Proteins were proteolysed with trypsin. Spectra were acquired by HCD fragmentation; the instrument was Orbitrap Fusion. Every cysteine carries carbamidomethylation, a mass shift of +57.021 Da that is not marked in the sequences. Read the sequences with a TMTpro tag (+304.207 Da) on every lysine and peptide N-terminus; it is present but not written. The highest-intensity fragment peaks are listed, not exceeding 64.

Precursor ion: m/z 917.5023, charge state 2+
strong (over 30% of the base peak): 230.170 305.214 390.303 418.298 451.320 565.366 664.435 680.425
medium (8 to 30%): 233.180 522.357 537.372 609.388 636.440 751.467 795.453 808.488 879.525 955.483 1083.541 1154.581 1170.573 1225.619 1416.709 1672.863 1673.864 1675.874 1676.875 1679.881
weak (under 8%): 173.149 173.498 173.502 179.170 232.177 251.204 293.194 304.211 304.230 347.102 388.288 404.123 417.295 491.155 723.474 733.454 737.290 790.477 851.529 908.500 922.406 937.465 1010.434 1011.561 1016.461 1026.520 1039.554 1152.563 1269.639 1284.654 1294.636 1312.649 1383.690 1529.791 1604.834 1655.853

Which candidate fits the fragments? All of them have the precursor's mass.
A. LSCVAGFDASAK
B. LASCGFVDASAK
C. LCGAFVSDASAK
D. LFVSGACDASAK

D; LFVSGACDASAK. Match counts for b and y ions: 12 for A, 12 for B, 12 for C and 22 for D.

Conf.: 0.99
Annotation: 451.32 y1 | 522.36 y2 | 609.39 y3 | 680.43 y4 | 795.45 y5 | 955.48 y6 | 1026.52 y7 | 1083.54 y8 | 1170.57 y9 | 1269.64 y10 | 1416.71 y11 | 418.30 b1 | 565.37 b2 | 664.44 b3 | 751.47 b4 | 808.49 b5 | 879.53 b6 | 1039.55 b7 | 1154.58 b8 | 1225.62 b9 | 1312.65 b10 | 1383.69 b11 | 937.47 y6-H2O | 1152.56 y9-H2O | 733.45 b4-H2O | 790.48 b5-H2O | 1294.64 b10-H2O | 390.30 a1 | 537.37 a2 | 636.44 a3 | 723.47 a4 | 851.53 a6 | 1011.56 a7 | 1284.65 a10 | 908.50 p-H2O++ | 347.10 int. ACD | 404.12 int. GACD | 305.21 whole tag